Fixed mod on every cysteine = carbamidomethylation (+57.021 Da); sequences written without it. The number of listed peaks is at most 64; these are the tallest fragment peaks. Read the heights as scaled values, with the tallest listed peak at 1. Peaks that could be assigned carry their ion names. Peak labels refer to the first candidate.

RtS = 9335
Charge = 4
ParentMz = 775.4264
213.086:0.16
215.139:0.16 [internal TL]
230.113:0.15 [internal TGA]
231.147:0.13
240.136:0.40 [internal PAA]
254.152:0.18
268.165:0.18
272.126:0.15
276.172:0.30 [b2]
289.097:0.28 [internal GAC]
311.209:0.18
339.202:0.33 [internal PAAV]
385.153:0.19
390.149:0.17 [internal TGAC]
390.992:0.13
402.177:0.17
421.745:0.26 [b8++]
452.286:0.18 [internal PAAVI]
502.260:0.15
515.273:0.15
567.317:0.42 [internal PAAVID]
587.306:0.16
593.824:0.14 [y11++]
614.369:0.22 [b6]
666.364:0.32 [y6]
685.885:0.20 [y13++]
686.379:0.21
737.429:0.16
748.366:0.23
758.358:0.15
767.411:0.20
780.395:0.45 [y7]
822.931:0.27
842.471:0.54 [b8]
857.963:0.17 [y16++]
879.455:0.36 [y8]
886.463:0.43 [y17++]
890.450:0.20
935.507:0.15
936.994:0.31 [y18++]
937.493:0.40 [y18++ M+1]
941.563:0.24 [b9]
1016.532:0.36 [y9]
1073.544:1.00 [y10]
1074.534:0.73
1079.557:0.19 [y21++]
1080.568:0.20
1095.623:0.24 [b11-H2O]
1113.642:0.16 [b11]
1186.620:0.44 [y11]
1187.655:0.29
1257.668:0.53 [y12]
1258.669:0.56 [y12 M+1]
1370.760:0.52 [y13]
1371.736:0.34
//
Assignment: FKPAAVIDVATLTGACIIALGHVNSGLYAR (near certain)
Modifications: only the fixed ones
Elemental formula: C140H228N38O39S
Calculated monoisotopic mass: 3097.6747 Da
Observed mass: 3097.676 Da
Order not shown by the fragments: F1-K2, P3-V6, I7-D8, A10-T11, A15-I17, S25-R30

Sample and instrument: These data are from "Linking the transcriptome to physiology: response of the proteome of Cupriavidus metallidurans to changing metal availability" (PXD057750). Derived from Cupriavidus metallidurans CH34. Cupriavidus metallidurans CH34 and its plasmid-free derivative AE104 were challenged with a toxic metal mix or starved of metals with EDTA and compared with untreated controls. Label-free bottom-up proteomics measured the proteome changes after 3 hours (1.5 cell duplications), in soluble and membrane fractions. Recorded for this sample: medium: Tris-buffered mineral salt medium with sodium gluconate. The protein sample was treated with trypsin for digestion. Acquisition details: instrument Orbitrap Exploris 480, fragmentation HCD.